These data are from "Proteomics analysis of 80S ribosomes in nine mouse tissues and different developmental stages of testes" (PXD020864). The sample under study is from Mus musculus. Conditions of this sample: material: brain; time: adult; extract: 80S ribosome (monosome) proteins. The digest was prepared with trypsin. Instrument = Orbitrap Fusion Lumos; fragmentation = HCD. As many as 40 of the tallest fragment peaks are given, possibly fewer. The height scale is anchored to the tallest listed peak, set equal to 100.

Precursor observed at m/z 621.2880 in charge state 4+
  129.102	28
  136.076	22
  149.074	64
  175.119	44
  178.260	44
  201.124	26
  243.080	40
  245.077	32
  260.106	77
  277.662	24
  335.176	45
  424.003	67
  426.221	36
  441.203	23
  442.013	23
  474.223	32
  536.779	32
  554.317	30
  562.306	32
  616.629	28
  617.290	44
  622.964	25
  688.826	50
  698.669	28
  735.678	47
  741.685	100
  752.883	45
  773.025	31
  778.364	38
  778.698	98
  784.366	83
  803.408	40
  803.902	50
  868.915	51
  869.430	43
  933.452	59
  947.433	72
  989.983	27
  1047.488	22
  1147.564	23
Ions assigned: 175.12 y1; 426.22 y3; 554.32 y4; 277.66 y4^2+; 335.18 y5^2+; 784.37 y6; 947.43 y7; 474.22 y7^2+; 1147.56 y9; 688.83 y11^2+; 752.88 y12^2+; 803.41 y13^2+; 868.92 y14^2+; 933.45 y15^2+; 989.98 y16^2+; 1047.49 y17^2+; 698.67 y17^3+; 741.69 y18^3+; 260.11 b2; 243.08 b2-NH3; 201.12 SI internal; 245.08 ED internal; 136.08 imm. Y; 803.90 y13^2+ iso1
Proposed sequence: MQEDIEMTKTQSIYDDKNHR
Chance of being right: 0.99
Alternative assignments: none in contention
Elemental formula: C102H164N30O38S2 | Theoretical neutral mass: 2481.1264 Da | Mass error: -1.4 ppm | Bond coverage: 15 of 19 | Precursor neutral mass: 2481.123 Da